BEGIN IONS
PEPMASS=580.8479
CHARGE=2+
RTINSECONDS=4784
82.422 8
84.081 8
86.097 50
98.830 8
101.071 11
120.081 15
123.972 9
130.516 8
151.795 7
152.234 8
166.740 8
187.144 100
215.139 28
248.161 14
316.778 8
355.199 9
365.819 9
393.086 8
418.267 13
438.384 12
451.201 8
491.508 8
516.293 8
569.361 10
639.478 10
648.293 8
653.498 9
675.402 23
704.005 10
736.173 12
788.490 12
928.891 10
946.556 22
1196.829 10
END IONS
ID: TLSALGSLAVTK
Chance of being right: 0.90
Alternatives: none
PTMs: none; Calculated monoisotopic mass: 1159.6812 Da; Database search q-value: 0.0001; Protein match: Transgelin (TAGLN, A0A671TGS5); Neutral mass: 1159.681 Da
Peak assignments:
84.081  imm. K-NH3
86.097  imm. L/I
187.144  a2
215.139  b2
248.161  y2
355.199  b4-H2O
418.267  y4
675.402  y7
788.490  y8
946.556  y10

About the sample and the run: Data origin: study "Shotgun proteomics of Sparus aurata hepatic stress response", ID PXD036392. Sample organism: Sparus aurata. Cleaved with trypsin. Instrument | Q Exactive.